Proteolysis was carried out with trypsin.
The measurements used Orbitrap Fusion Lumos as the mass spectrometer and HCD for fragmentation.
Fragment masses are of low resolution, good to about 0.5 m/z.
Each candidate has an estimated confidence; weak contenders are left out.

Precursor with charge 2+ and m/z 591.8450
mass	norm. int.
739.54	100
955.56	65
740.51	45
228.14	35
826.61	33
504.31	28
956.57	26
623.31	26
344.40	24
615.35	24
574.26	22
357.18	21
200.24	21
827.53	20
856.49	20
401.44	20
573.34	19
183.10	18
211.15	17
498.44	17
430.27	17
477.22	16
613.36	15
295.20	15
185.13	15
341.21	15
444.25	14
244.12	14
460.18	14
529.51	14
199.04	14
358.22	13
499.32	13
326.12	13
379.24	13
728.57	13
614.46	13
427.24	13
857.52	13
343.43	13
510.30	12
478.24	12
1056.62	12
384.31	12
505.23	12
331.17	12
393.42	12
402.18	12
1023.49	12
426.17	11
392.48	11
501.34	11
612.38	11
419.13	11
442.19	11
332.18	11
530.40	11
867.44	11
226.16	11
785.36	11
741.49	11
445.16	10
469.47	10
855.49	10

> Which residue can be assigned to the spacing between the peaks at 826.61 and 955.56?
Taking the difference yields 128.95, in agreement with glutamate (E), residue mass 129.04.

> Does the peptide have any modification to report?
No.

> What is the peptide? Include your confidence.
LNESPLVALAR
Certainty: almost certain, 98%

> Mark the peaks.
200.24 (a(2)) | 211.15 (b(2)-NH3) | 228.14 (b(2)) | 341.21 (y(3)-H2O) | 357.18 (b(3)) | 426.17 (b(4)-H2O) | 427.24 (b(4)-NH3) | 430.27 (y(4)) | 444.25 (b(4)) | 739.54 (y(7)) | 740.51 (y(7) isotope) | 826.61 (y(8)) | 827.53 (y(8) isotope) | 955.56 (y(9)) | 956.57 (y(9) isotope)

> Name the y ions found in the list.
y4, y7, y8 and y9.

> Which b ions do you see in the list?
b2, b3 and b4.